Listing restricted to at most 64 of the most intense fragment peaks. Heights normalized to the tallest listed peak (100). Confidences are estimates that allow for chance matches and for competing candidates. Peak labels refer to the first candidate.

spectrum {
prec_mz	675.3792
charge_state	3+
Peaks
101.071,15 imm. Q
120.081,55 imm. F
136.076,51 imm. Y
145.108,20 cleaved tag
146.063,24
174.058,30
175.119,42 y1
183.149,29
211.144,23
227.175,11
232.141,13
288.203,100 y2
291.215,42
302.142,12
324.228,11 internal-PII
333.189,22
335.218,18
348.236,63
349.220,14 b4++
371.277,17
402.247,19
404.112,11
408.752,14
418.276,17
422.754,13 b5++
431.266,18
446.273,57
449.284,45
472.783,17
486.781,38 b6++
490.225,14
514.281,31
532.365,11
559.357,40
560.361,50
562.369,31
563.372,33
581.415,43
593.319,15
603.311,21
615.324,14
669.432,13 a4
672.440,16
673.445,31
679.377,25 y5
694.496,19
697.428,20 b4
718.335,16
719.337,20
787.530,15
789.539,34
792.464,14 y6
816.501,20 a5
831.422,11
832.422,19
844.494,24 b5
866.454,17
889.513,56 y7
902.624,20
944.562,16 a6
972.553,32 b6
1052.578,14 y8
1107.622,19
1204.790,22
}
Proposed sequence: [+144.1021]-RIPWFQYPIIYDIR, near certain
Modifications: an iTRAQ 4-plex tag on the N-terminus
Molecular formula: C97[13C]3H146N23[15N]O21
Calculated mass: 2023.1165 Da
Precursor mass error: -0.4 ppm
Intensity explained: 36%
Cleavages seen: 8 of 13
Protein: Prohibitin-2 (Phb2, O35129)
Protein positions: 71-84
Taxon: Mus musculus
Neutral mass: 2023.116 Da
Specificity: one end was not made by the enzyme
Residues the ladder does not order: R1-W4, I10-D12

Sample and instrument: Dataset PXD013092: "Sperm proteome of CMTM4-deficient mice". Organism: Mus musculus. Sample details: material: sperm; itraq mix: Cmtm4 knockout and wild type. Protease used: trypsin. Mass spectrometer used: Q Exactive.